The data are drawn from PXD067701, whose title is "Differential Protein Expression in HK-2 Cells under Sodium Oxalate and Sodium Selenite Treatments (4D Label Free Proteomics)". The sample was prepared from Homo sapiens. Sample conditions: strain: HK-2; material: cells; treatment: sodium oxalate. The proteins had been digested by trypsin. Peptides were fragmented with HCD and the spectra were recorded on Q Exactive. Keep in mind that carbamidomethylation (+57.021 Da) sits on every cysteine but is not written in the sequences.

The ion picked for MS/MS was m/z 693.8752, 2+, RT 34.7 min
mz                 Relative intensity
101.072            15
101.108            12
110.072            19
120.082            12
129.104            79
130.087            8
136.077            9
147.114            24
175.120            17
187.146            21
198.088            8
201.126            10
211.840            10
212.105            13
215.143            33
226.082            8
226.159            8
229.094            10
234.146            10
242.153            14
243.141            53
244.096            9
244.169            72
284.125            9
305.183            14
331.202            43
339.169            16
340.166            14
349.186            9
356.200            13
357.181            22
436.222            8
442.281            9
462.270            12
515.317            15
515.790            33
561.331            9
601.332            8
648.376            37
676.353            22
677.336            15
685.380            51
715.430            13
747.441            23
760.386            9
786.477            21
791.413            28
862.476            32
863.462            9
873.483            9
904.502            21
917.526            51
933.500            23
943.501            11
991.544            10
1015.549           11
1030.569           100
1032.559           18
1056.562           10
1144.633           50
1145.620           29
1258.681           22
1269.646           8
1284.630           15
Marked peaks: y1 at 175.120, a2 at 215.143, int PAD at 284.125, b3-H2O at 339.169, y3 at 349.186, b3 at 357.181, b4-H2O at 436.222, y4 at 462.270, y10(2+) at 515.790, y5 at 561.331, y6 at 648.376, y7 at 747.441, y8 at 862.476, y9 at 933.500, y10 at 1030.569
Peptide call: IENPADVSVISSR
Match confidence: 99%
Mods: none
Formula: C58H99N17O22
Bonds covered: 9 of 12
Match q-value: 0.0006
Specificity: one end was not made by the enzyme
Order not fixed by the main ion series: I1-N3